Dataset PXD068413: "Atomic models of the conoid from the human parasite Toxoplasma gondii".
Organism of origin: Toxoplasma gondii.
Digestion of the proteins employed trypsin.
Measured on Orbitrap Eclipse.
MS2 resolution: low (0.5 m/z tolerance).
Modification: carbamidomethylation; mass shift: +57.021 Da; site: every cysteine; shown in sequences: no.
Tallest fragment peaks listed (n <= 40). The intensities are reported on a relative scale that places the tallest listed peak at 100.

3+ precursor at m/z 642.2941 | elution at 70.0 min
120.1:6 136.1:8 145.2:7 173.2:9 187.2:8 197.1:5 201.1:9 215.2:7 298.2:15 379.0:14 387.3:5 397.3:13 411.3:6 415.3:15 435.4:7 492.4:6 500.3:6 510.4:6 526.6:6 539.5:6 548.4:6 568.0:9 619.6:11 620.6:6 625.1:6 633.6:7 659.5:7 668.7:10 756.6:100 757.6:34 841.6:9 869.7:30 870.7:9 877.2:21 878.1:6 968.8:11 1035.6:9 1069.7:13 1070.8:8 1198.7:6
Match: ATACWHYGEDDAFILR [almost certain]
Chemical formula: C86H121N23O26S | Calculated monoisotopic mass: 1923.8574 Da | Intensity explained: 24% | Bond coverage: 8 of 15 | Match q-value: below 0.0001 | From protein: Apical complex lysine methyltransferase (TGME49_216080, A0A125YQK8) | Position in protein: 451-466 | Residues whose order the peaks leave open: A1-T2, C4-W5, G8-D11, I14-R16
Explained peaks: 201.1 -> y3^2 +ILR; 548.4 -> y4 +F; 619.6 -> y5 +A; 1035.6 -> y9; 1198.7 -> y10 +Y; 668.7 -> y11^2 +H; 841.6 -> y13^2 +CW; 877.2 -> y14^2 +A; 173.2 -> b2 +AT; 659.5 -> y11-H2O^2; 145.2 -> a2; 120.1 -> imm. F; 136.1 -> imm. Y